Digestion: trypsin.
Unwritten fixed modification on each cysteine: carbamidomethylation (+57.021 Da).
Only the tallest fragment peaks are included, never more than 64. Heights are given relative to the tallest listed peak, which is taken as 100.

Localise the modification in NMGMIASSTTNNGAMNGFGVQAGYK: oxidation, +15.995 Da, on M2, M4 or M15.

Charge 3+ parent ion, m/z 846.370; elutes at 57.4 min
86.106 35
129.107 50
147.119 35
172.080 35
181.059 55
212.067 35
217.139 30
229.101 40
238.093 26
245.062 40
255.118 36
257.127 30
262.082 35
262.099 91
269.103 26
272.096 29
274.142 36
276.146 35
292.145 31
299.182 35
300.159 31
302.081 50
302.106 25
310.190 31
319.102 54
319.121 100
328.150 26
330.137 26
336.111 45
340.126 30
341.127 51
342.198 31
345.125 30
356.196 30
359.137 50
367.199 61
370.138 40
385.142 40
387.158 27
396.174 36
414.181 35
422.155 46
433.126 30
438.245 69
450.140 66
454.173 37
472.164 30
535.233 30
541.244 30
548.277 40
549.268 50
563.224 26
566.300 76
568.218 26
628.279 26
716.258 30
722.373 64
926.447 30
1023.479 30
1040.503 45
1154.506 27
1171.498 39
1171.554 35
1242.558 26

M2 fits b2 at 262.082 and b3 at 319.102; the alternative, M4, fails to. The assignment to M2 agrees with b2 at 262.082, b3 at 319.102 and b4 at 450.140, while the assignment to M15 does not. Position of the modification: M2. Written out: NM[Oxidation]GMIASSTTNNGAMNGFGVQAGYK.

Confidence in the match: very strong, 98%
Explained peaks: y5 at 566.30, y4 at 438.25, b4 at 450.14, y7 at 722.37, y3 at 367.20, b3 at 319.10, b3-NH3 at 302.08, y5-NH3 at 549.27, y10 at 1040.50, b2-NH3 at 245.06, b2 at 262.08, y11 at 1171.55, a5 at 535.23, y10-NH3 at 1023.48, b4-NH3 at 433.13, y9 at 926.45, y11-NH3 at 1154.51, internal TNNG at 387.16, b5 at 563.22, internal TNN at 330.14, y12 at 1242.56